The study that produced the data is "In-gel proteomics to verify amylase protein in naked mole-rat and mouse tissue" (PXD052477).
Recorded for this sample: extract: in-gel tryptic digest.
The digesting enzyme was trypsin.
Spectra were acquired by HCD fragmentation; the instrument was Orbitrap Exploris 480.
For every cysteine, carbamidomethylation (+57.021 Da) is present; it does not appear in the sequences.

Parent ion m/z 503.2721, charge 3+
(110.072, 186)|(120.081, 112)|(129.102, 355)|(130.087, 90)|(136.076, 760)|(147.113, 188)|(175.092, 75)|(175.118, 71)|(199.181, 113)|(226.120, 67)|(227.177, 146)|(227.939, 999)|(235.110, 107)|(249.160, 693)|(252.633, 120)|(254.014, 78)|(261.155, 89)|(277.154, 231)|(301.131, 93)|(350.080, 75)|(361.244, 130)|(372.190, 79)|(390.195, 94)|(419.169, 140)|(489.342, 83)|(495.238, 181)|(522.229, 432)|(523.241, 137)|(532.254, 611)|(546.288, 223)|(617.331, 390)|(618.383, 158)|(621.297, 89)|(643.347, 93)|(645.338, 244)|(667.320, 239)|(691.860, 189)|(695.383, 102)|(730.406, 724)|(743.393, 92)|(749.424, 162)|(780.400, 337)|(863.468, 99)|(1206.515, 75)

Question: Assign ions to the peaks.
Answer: 129.102 is y1-H2O, 130.087 is y1-NH3, 147.113 is y1, 361.244 is y3, 419.169 is b3, 489.342 is y4, 532.254 is b4, 618.383 is y5, 645.338 is b5, 695.383 is b6-CH4SO, 749.424 is y6, 863.468 is y7

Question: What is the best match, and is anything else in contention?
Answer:
* M[+15.9949]RDILNMEKTLK - 0.99

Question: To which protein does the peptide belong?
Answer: Carbamoyl-phosphate synthase [ammonia], mitochondrial (CPS1, A0A0P6J923, Heterocephalus glaber), residues 882 to 893 (other genes whose proteins hold it: 1).